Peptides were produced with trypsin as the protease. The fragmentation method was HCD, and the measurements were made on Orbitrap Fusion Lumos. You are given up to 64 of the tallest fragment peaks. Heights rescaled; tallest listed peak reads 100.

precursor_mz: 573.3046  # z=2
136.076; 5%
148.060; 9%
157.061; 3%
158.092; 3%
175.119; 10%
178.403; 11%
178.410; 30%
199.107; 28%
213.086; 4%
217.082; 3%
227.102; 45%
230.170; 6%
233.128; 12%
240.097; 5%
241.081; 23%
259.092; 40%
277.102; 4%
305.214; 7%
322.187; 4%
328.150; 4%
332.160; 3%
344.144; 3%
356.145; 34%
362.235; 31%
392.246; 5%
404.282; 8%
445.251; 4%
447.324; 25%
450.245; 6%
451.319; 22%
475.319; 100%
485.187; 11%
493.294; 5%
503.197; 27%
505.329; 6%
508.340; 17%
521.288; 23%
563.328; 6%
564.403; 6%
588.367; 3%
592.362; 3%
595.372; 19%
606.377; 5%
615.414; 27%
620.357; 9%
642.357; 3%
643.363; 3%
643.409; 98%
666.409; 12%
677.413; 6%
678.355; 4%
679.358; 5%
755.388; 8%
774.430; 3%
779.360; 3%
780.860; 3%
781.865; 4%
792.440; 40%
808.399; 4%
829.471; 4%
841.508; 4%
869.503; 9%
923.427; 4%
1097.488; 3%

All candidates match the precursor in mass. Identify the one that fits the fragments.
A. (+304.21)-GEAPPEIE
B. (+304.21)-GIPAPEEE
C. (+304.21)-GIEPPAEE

Answer: B
b and y ion matches: 2 for A, 7 for B and 5 for C.

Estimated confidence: probable
Annotated peaks:
475.319: b2
643.409: b4
259.092: y2-18
356.145: int(PEE)
362.235: b1
615.414: a4
503.197: y4
447.324: a2
485.187: y4-18
148.060: y1
869.503: b6
305.214: intact tag
277.102: y2
841.508: a6